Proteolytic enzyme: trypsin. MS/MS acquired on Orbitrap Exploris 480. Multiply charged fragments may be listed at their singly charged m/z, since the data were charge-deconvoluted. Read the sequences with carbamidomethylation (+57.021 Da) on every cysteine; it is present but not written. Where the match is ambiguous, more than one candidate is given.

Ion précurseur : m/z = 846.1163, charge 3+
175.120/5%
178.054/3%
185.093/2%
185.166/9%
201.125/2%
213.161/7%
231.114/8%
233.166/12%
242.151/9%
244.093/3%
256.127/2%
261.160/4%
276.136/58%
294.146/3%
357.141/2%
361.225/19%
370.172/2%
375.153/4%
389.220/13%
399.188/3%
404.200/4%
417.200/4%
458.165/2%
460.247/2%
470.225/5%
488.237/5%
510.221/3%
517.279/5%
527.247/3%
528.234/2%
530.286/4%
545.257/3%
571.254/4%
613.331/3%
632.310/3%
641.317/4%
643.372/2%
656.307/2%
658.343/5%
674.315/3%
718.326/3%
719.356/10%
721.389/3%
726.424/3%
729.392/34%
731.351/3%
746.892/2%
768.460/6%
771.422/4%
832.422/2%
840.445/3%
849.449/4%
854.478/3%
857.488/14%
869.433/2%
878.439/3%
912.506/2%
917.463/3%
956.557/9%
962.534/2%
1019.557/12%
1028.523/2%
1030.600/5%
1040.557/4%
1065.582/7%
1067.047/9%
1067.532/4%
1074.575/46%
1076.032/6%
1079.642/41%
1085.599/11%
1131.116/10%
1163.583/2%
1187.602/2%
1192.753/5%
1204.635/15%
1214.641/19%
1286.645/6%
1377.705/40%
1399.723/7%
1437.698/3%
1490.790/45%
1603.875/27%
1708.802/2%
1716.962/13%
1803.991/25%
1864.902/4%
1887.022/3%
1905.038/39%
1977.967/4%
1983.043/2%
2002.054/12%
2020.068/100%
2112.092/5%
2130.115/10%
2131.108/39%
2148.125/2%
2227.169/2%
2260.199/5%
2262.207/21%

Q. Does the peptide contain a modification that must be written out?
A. No, there is none to report.

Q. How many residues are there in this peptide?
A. 22 residues long.

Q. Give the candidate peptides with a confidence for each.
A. AGFIQDTSLILYEEVKPNLTER
Est. probability: 0.99
Next best: none

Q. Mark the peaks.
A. y(1) 175.120, y(6) 729.392, y(7) 857.488, y(8) 956.557, y(9) 1085.599, y(10) 1214.641, y(11) 1377.705, y(12) 1490.790, y(13) 1603.875, y(14) 1716.962, y(15) 1803.991, y(17) 2020.068, y(18) 2148.125, y(18)^2 1074.575, y(19)^2 1131.116, y(20)^2 1204.635, b(3) 276.136, b(4) 389.220, b(5) 517.279, b(6) 632.310, y(18)-H2O 2130.115, y(18)-NH3 2131.108, a(4) 361.225, p-NH3^3 840.445, int SL 201.125, int FI-CO 233.166, int IQ 242.151, int QD 244.093, int FI 261.160, int DTSL 417.200

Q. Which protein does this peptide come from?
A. Ubiquitin carboxyl-terminal hydrolase 7 (USP7, Q93009), residues 724 to 745.